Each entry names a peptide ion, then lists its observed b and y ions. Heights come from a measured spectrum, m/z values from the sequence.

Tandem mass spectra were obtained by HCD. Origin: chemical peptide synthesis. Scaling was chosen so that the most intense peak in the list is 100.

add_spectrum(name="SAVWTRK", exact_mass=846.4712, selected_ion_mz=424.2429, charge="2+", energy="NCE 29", msms=[(147.11, 5, "y1"), (159.08, 32, "b2"), (258.14, 6, "b3"), (295.67, 10, "y4 2+"), (303.21, 2, "y2"), (345.21, 37, "y5 2+"), (380.73, 9, "y6 2+"), (404.26, 26, "y3"), (444.22, 4, "b4"), (590.34, 100, "y4"), (689.41, 42, "y5"), (701.37, 2, "b6"), (760.45, 2, "y6")])

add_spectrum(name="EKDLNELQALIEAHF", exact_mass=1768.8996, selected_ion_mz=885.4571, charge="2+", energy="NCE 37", msms=[(166.09, 7, "y1"), (258.14, 10, "b2"), (303.15, 100, "y2"), (373.17, 39, "b3"), (374.18, 38, "y3"), (486.26, 8, "b4"), (503.22, 30, "y4"), (616.31, 26, "y5"), (729.39, 10, "y6"), (800.43, 13, "y7"), (842.43, 6, "b7"), (928.49, 10, "y8"), (1041.57, 18, "y9")])

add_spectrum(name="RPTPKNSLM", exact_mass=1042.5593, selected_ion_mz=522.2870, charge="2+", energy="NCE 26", msms=[(150.06, 11, "y1"), (254.16, 18, "b2"), (263.14, 13, "y2"), (347.70, 7, "b6 2+"), (350.17, 3, "y3"), (355.21, 35, "b3"), (391.22, 18, "b7 2+"), (447.76, 100, "b8 2+"), (464.22, 2, "y4"), (580.36, 29, "b5"), (592.31, 2, "y5"), (689.37, 9, "y6"), (694.40, 19, "b6"), (781.43, 12, "b7"), (790.41, 3, "y7"), (887.47, 6, "y8"), (894.52, 5, "b8")])

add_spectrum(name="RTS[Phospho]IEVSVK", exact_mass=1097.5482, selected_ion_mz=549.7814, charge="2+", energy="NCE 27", msms=[(147.11, 100, "y1"), (246.18, 35, "y2"), (258.16, 24, "b2"), (333.21, 57, "y3"), (334.14, 4, "b5 2+"), (383.68, 4, "b6 2+"), (425.15, 8, "b3"), (427.19, 7, "b7 2+"), (432.28, 52, "y4"), (561.32, 15, "y5"), (667.28, 55, "b5"), (674.41, 43, "y6"), (766.35, 68, "b6"), (841.41, 12, "y7"), (853.38, 39, "b7"), (952.45, 35, "b8")])

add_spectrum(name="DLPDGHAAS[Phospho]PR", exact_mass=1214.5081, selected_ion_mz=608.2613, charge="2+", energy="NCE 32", msms=[(175.12, 7, "y1"), (229.12, 8, "b2"), (272.17, 100, "y2"), (359.66, 4, "y6 2+"), (388.17, 11, "y7 2+"), (439.17, 5, "y3"), (494.21, 90, "y9 2+"), (510.21, 4, "y4"), (521.21, 2, "b10 2+"), (550.75, 9, "y10 2+"), (581.24, 10, "y5"), (635.28, 5, "b6"), (706.32, 5, "b7"), (718.30, 3, "y6"), (775.32, 12, "y7"), (777.35, 2, "b8"), (987.40, 18, "y9")])

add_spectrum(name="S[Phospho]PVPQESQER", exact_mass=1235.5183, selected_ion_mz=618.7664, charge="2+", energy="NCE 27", msms=[(175.12, 2, "y1"), (265.06, 4, "b2"), (364.13, 42, "b3"), (437.21, 45, "y7 2+"), (486.74, 7, "y8 2+"), (519.25, 3, "y4"), (648.29, 4, "y5"), (776.35, 2, "y6"), (873.41, 100, "y7"), (972.47, 2, "y8")])

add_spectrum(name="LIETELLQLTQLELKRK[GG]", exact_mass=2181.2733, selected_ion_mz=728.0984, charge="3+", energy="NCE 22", msms=[(227.18, 21, "b2"), (261.16, 2, "y1"), (356.22, 6, "b3"), (457.27, 2, "b4"), (586.31, 5, "b5"), (621.88, 3, "y9 2+"), (685.91, 8, "y10 2+"), (742.45, 10, "y11 2+"), (798.99, 14, "y12 2+"), (812.48, 4, "b7"), (863.51, 9, "y13 2+"), (914.04, 27, "y14 2+"), (978.56, 100, "y15 2+"), (1035.10, 5, "y16 2+")])

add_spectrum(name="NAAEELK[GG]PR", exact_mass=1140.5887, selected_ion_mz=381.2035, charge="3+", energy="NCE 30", msms=[(136.59, 7, "y2 2+"), (175.12, 15, "y1"), (186.09, 9, "b2"), (257.12, 4, "b3"), (257.66, 4, "y3 2+"), (272.17, 100, "y2"), (314.20, 5, "y4 2+"), (386.17, 3, "b4"), (514.31, 19, "y3"), (515.21, 2, "b5"), (627.39, 13, "y4"), (756.44, 14, "y5"), (885.48, 4, "y6")])

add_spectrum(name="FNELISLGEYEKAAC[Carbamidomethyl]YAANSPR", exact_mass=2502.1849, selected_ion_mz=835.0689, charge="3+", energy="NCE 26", msms=[(175.12, 2, "y1"), (262.12, 22, "b2"), (272.17, 2, "y2"), (359.20, 1, "y3"), (389.70, 1, "y7 2+"), (391.16, 29, "b3"), (473.25, 4, "y4"), (504.25, 21, "b4"), (544.28, 9, "y5"), (604.80, 4, "y11 2+"), (615.32, 8, "y6"), (617.33, 9, "b5"), (669.32, 3, "y12 2+"), (704.36, 3, "b6"), (750.85, 7, "y13 2+"), (778.38, 10, "y7"), (783.40, 1, "b14 2+"), (815.37, 5, "y14 2+"), (817.45, 1, "b7"), (843.88, 46, "y15 2+"), (900.42, 18, "y16 2+"), (938.41, 11, "y8"), (943.94, 100, "y17 2+"), (944.94, 27, "b16 2+"), (1000.48, 56, "y18 2+"), (1009.45, 10, "y9"), (1057.02, 25, "y19 2+"), (1080.49, 9, "y10"), (1121.54, 25, "y20 2+"), (1178.57, 3, "y21 2+"), (1208.58, 3, "y11"), (1565.78, 1, "b14")])

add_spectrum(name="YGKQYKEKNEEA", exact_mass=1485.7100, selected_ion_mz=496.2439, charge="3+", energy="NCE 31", msms=[(219.10, 4, "y2"), (221.09, 12, "b2"), (349.19, 8, "b3"), (384.71, 14, "b6 2+"), (424.21, 6, "y7 2+"), (449.23, 14, "b7 2+"), (462.18, 2, "y4"), (477.25, 22, "b4"), (513.27, 10, "b8 2+"), (569.77, 10, "y9 2+"), (570.30, 12, "b9 2+"), (590.28, 10, "y5"), (633.82, 22, "y10 2+"), (634.82, 39, "b10 2+"), (640.31, 12, "b5"), (662.33, 100, "y11 2+"), (699.34, 35, "b11 2+"), (719.32, 18, "y6"), (847.42, 4, "y7"), (1010.48, 4, "y8")])

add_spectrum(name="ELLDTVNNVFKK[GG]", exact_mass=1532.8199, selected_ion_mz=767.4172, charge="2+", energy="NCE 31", msms=[(243.13, 77, "b2"), (261.16, 53, "y1"), (356.22, 8, "b3"), (389.25, 56, "y2"), (471.24, 9, "b4"), (532.30, 7, "y8 2+"), (536.32, 62, "y3"), (572.29, 12, "b5"), (589.81, 6, "y9 2+"), (635.39, 21, "y4"), (646.35, 15, "y10 2+"), (749.43, 42, "y5"), (863.47, 100, "y6"), (962.54, 50, "y7"), (998.52, 9, "b9"), (1063.59, 48, "y8"), (1145.58, 7, "b10"), (1178.62, 72, "y9"), (1291.70, 29, "y10")])

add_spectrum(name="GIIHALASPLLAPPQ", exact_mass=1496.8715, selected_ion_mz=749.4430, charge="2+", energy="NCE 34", msms=[(147.08, 8, "y1"), (244.13, 37, "y2"), (341.18, 100, "y3"), (412.22, 3, "y4"), (421.26, 5, "b4"), (430.75, 2, "b9 2+"), (487.30, 1, "b10 2+"), (492.29, 12, "b5"), (605.38, 9, "b6"), (676.41, 12, "b7"), (735.44, 2, "y7"), (763.45, 13, "b8"), (860.50, 1, "b9"), (973.58, 9, "b10"), (1086.67, 7, "b11"), (1157.70, 13, "b12")])

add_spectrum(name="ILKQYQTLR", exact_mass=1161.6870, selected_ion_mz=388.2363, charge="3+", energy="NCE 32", msms=[(175.12, 28, "y1"), (227.18, 4, "b2"), (288.20, 11, "y2"), (389.25, 38, "y3"), (468.77, 34, "y7 2+"), (483.33, 4, "b4"), (517.31, 24, "y4"), (525.31, 8, "y8 2+"), (680.37, 65, "y5"), (808.43, 100, "y6"), (936.53, 3, "y7")])